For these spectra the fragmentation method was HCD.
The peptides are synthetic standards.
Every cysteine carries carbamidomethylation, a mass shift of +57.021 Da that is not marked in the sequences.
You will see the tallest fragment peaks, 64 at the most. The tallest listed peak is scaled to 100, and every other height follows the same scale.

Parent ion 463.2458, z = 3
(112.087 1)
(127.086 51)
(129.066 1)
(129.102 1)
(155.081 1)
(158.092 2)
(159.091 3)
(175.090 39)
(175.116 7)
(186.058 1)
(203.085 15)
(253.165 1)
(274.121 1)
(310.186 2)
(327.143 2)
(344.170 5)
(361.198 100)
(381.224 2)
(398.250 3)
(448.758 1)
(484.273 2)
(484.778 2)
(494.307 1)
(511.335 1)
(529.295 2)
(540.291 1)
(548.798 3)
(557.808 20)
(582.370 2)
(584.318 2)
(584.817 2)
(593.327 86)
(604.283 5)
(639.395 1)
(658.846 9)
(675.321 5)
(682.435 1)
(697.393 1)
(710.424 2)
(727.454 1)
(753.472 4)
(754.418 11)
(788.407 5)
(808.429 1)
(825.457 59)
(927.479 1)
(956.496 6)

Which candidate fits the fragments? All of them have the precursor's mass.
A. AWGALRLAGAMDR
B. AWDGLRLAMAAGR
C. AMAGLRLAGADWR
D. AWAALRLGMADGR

C.

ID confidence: very high
Fragment matches: 175.116 [y1] | 361.198 [y2] | 604.283 [y5] | 675.321 [y6] | 788.407 [y7] | 529.295 [y9 2+] | 557.808 [y10 2+] | 593.327 [y11 2+] | 658.846 [y12 2+] | 203.085 [b2] | 274.121 [b3] | 158.092 [y1-NH3] | 344.170 [y2-NH3] | 927.479 [y8-NH3] | 548.798 [y10-H2O 2+] | 584.318 [y11-H2O 2+] | 584.817 [y11-NH3 2+] | 175.090 [a2] | 129.066 [AG internal] | 398.250 [AGLR internal] | 112.087 [Imm-R-NH3] | 159.091 [Imm-W]